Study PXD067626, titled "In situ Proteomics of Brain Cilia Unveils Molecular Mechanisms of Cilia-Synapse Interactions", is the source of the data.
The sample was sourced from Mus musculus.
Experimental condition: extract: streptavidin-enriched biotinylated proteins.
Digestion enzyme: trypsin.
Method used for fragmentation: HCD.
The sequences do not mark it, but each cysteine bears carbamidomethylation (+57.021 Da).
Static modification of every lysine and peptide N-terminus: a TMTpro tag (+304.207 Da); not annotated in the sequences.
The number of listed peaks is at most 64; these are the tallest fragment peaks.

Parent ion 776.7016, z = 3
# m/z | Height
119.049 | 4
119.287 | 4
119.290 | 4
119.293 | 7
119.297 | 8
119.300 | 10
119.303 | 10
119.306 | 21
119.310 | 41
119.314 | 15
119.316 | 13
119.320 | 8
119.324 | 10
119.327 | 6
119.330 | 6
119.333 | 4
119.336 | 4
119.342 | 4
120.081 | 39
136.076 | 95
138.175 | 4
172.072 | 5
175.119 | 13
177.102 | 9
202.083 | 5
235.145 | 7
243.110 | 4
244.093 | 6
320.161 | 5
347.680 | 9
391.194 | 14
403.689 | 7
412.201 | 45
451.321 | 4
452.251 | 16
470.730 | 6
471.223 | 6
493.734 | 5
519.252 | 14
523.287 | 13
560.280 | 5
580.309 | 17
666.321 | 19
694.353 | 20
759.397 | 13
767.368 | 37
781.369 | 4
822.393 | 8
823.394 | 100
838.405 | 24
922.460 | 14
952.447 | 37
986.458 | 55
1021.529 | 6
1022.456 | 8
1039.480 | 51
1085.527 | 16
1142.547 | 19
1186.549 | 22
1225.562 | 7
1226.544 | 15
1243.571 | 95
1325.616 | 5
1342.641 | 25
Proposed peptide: M(+15.99)AGNEYVGFSNATFQSER, 99%
Modified residues: oxidation on M1
Molecular formula: C94[13C]7H151N25[15N]2O34S
Error: +0.7 ppm
Explained intensity: 74%
Bonds covered: 16 of 17
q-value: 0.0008
Stretches of unproven order: S16-E17
Peak identities: 823.394 b(5) | 136.076 immonium Y | 1243.571 y(11) | 986.458 b(6) | 1039.480 y(9) | 120.081 immonium F | 767.368 y(6) | 952.447 y(8) | 1342.641 y(12) | 838.405 y(7) | 1186.549 y(10) | 694.353 b(4) | 666.321 y(5) | 1142.547 b(8) | 580.309 b(3) | 1085.527 b(7) | 452.251 b(1) | 1226.544 y(11)-NH3 | 519.252 y(4) | 922.460 b(6)-CH4SO | 391.194 y(3) | 759.397 b(5)-CH4SO | 175.119 y(1) | 523.287 b(2) | 1022.456 y(9)-NH3 | 1225.562 y(11)-H2O | 1021.529 b(7)-CH4SO | 244.093 NE internal | 172.072 GN internal | 320.161 YVG internal | 202.083 SN internal | 1325.616 y(12)-NH3 | 243.110 AGN internal